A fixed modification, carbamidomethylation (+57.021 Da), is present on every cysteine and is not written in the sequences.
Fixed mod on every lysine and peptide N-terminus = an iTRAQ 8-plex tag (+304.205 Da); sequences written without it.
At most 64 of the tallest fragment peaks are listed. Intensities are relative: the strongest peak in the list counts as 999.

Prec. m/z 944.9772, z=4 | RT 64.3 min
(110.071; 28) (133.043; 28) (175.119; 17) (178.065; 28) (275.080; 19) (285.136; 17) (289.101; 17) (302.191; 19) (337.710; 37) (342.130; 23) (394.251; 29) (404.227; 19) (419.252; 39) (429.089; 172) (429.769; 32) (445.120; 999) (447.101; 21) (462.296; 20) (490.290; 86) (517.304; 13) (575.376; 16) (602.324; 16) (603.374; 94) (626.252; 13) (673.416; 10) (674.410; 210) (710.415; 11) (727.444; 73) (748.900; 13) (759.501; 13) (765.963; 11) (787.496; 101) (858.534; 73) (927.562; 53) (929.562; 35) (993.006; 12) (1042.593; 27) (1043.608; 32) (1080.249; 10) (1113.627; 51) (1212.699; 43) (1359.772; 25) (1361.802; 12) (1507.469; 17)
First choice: NALAIAANCCQSITPDEFHFVADSLPLLTQR
Confidence: 0.99
Monoisotopic mass: 3775.8969 Da; Matched intensity: 46%; Source protein: E3 ubiquitin-protein ligase TRIP12 (Trip12, F1LP64); Position in protein: 586-616; Residues the ladder does not order: C9-T14, P15-F18, S24-L25, P26-L27, T29-Q30
Ion assignments:
- y1, 175.119
- y3, 404.227
- y4, 517.304
- y6, 727.444
- y8, 927.562
- y9, 1042.593
- y10, 1113.627
- y11, 1212.699
- y12, 1359.772
- y13(2+), 748.900
- y17(2+), 993.006
- b1, 419.252
- b2, 490.290
- b3, 603.374
- b4, 674.410
- b5, 787.496
- b6, 858.534
- b7, 929.562
- b8, 1043.608
- y6-NH3, 710.415
- a2, 462.296
- a3, 575.376
- a5, 759.501
- int NC, 275.080
- int FH, 285.136
- int CQ, 289.101
- int PDE, 342.130
- int PDEFH, 626.252
- imm. H, 110.071
- imm. C(cam), 133.043

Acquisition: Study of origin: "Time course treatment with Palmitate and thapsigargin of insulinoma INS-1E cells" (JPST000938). The sample was obtained from Rattus rattus. The digesting enzyme was trypsin. Run on LTQ Orbitrap Velos, fragmented with HCD.